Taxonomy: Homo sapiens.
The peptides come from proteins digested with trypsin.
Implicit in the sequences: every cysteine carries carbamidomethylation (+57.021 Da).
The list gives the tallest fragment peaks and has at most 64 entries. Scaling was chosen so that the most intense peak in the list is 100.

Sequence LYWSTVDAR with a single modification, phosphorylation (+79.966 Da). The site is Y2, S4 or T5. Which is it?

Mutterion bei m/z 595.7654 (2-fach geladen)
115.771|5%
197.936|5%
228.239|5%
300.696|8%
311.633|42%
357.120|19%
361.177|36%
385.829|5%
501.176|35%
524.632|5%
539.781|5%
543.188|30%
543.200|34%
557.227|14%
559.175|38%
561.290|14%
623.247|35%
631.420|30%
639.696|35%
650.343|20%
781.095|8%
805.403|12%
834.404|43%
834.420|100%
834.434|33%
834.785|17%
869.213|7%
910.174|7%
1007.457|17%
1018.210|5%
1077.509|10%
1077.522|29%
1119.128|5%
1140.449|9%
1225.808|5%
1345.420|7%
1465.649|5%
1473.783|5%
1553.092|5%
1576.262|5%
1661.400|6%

Checked against b2 at 357.120, b3 at 543.200 and y7 at 834.404: Y2 fits, no fit for S4. Putting the modification on Y2 matches b2 at 357.120, b3 at 543.200 and y7 at 834.404; putting it on T5 does not. It sits on Y2: LY(+79.97)WSTVDAR.

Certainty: firm
Explained peaks:
361.177: y3
561.290: y5
834.404: y7
357.120: b2
543.200: b3